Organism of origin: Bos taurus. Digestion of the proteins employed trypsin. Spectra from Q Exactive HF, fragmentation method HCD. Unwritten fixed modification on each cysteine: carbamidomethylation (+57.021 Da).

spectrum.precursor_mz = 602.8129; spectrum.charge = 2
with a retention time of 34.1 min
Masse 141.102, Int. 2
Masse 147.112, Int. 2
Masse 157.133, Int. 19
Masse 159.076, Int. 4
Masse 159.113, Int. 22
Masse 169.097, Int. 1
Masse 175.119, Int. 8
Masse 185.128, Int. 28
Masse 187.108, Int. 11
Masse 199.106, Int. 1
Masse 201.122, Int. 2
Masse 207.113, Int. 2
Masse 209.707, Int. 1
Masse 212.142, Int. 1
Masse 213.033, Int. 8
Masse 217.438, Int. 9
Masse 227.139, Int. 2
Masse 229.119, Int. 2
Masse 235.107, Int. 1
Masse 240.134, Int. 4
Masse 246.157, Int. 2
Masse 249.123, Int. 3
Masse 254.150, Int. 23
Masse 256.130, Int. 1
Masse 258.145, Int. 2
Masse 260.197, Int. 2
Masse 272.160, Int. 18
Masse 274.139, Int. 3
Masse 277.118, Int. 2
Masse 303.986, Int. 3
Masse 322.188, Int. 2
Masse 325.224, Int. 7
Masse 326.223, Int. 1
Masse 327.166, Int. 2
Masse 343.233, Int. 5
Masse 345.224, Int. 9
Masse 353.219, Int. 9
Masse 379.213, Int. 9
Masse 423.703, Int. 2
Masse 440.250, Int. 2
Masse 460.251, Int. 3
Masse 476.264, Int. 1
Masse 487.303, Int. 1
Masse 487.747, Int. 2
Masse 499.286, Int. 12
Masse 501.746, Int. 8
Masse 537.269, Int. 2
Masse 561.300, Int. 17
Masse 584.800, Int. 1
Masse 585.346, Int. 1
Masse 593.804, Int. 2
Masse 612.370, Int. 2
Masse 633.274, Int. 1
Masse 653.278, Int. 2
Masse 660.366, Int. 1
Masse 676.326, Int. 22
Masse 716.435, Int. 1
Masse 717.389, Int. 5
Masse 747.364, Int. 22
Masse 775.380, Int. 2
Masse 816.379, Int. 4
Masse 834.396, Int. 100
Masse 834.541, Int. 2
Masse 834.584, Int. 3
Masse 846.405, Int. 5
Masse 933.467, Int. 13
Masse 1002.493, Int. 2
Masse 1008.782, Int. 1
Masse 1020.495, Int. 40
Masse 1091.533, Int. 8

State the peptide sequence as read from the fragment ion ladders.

The 2+ precursor at m/z 602.8129 corresponds to a neutral mass of 1203.611 Da.

From a start of water plus a proton (19.018), the y ions read from the C-terminal end:
y1 175.119: +156.101 = R
y2 246.157: +71.038 = A
y3 345.224: +99.067 = V
y4 460.251: +115.027 = D
y5 561.300: +101.049 = T
y6 676.326: +115.026 = D
y7 747.364: +71.038 = A
y8 834.396: +87.032 = S
y9 933.467: +99.071 = V
y10 1020.495: +87.028 = S
y11 1091.533: +71.038 = A
Gap from the last y ion to MH+: 113.09 = L/I

Reading from the N-terminal end, the b series starts at a proton (1.007):
b2 185.128: +184.121 = a gap that may be A + L/I (this step gives no order)
b3 272.160: +87.032 = S

The matched peptide reads LASVSADTDVAR and has a calculated mass of 1203.610 Da. Note that the steps do not separate L from I.

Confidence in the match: 0.99
Peak assignments: 175.119 is y1; 246.157 is y2; 345.224 is y3; 460.251 is y4; 561.300 is y5; 676.326 is y6; 747.364 is y7; 834.396 is y8; 933.467 is y9; 1020.495 is y10; 1091.533 is y11; 185.128 is b2; 272.160 is b3; 816.379 is y8-H2O; 1002.493 is y10-H2O; 501.746 is y10-H2O++; 537.269 is y11-H2O++; 254.150 is b3-H2O; 353.219 is b4-H2O; 440.250 is b5-H2O; 157.133 is a2; 593.804 is prec-H2O++; 159.076 is int. AS; 159.113 is int. SV-CO; 169.097 is int. SV-H2O; 187.108 is int. SV; 240.134 is int. ASV-H2O; 256.130 is int. SVS-H2O; 258.145 is int. ASV; 274.139 is int. SVS